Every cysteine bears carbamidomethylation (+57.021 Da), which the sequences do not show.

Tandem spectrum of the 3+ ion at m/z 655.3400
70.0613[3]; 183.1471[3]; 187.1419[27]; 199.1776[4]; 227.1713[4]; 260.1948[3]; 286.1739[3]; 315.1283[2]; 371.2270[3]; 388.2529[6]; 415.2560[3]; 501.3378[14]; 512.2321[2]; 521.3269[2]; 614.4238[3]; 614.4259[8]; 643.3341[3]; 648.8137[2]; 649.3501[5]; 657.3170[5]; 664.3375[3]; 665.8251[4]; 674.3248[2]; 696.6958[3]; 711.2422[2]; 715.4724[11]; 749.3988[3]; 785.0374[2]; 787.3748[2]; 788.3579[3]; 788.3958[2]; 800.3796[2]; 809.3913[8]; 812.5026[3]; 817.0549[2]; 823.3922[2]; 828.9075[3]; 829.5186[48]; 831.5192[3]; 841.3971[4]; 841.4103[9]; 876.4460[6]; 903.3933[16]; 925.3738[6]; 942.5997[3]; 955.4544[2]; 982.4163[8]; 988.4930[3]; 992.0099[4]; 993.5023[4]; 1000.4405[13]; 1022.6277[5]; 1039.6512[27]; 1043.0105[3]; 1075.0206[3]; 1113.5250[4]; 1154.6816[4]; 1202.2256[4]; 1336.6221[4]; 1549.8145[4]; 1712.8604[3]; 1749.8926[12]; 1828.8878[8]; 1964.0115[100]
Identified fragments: 187.1419 = a(2), 260.1948 = y(2), 286.1739 = b(3), 315.1283 = internal AEN, 371.2270 = y(3)-NH3, 388.2529 = y(3), 415.2560 = y(7)²⁺, 501.3378 = y(4), 512.2321 = b(5)-NH3, 614.4238 = y(5), 649.3501 = parent-H2O³⁺, 657.3170 = b(7), 715.4724 = y(6), 788.3579 = b(8), 812.5026 = y(7)-NH3, 829.5186 = y(7), 925.3738 = b(9), 942.5997 = y(8), 1022.6277 = y(9)-NH3, 1039.6512 = y(9), 1549.8145 = y(14), 1749.8926 = y(16), 1964.0115 = parent
Putative peptide: TLAENAGMDPINTLIQLK with a sodium ion in place of a proton (+21.982 Da) (unlocalised), probability 90%
Protein: Thermosome subunit alpha (CPM_1359, A0A1N5VEY8)
Protein's organism: Cuniculiplasma divulgatum
Neutral mass: 1962.998 Da

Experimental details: Sample source (organism): Cuniculiplasma divulgatum. Conditions of this sample: strain: S5 (JCM 30642T); material: cells; medium: modified DSMZ medium 88. Protease for the digest: trypsin.